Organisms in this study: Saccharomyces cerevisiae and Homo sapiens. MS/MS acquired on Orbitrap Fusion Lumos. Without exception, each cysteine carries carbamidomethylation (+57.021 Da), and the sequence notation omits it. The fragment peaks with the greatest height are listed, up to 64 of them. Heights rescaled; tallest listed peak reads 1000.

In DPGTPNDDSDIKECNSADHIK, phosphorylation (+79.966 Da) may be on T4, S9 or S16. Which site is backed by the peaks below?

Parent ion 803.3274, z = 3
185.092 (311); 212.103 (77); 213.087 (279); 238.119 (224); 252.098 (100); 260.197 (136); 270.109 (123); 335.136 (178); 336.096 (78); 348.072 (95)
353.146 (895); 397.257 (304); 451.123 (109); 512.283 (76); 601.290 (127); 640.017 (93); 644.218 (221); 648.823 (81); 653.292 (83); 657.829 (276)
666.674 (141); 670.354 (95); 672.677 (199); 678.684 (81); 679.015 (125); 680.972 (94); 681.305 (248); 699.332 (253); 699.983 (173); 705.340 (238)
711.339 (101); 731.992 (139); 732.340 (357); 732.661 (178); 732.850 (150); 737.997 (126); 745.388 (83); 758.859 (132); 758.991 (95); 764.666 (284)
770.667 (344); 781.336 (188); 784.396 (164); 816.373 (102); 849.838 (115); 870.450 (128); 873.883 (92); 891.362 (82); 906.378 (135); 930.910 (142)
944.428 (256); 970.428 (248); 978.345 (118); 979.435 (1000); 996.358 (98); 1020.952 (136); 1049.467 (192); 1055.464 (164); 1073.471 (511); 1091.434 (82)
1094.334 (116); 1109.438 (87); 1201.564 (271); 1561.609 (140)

The location is T4: DPGT[Phospho]PNDDSDIKECNSADHIK. The ion evidence from y13++ at 758.859, y16++ at 930.910 and y17++ at 979.435 matches a modified T4 and not a modification on S9. y11++ at 657.829, y17++ at 979.435 and y9+ at 1073.471 can be matched with the modification on T4, but not with it on S16.

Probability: 99%
Labelled peaks:
260.197,y2+
397.257,y3+
512.283,y4+
670.354,y6+
784.396,y7+
944.428,y8+
1073.471,y9+
1201.564,y10+
601.290,y10++
657.829,y11++
758.859,y13++
816.373,y14++
873.883,y15++
930.910,y16++
979.435,y17++
213.087,b2+
270.109,b3+
451.123,b4+
1094.334,b10+
1055.464,y9-H2O+
648.823,y11-H2O++
970.428,y17-H2O++
1020.952,y18-H3PO4++
1049.467,y19-H3PO4++
252.098,b3-H2O+
353.146,b4-H3PO4+
996.358,b10-H3PO4+
1109.438,b11-H3PO4+
185.092,a2+
770.667,prec-H3PO4+++
212.103,int(PN)
336.096,int(PGT[Phospho])
644.218,int(PNDDSD)